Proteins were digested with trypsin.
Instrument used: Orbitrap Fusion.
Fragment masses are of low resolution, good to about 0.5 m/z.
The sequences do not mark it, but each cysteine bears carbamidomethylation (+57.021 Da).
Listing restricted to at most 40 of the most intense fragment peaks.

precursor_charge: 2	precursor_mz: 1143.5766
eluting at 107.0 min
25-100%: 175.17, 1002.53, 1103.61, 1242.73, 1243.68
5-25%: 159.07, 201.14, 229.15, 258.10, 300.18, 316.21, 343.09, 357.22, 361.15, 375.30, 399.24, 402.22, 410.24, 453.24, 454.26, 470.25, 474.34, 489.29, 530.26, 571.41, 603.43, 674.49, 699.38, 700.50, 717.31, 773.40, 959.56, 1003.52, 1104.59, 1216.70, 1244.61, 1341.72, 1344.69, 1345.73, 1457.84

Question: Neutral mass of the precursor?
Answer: 2285.139 Da, found by subtracting 1.00728 from the m/z and multiplying the difference by 2.

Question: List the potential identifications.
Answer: DLSTGDQIDVPADSVVAEVLSR
Estimated probability: 0.99

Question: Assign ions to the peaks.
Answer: {"175.17": "y1", "201.14": "a2", "229.15": "b2", "316.21": "b3", "357.22": "y3-H2O", "375.30": "y3", "399.24": "b4-H2O", "474.34": "y4 or b5", "603.43": "y5", "674.49": "y6", "699.38": "b7-H2O", "717.31": "b7", "773.40": "y7", "959.56": "y9", "1242.73": "y12", "1341.72": "y13"}

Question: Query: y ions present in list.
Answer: y1, y3, y5, y6, y7, y9, y12 and y13.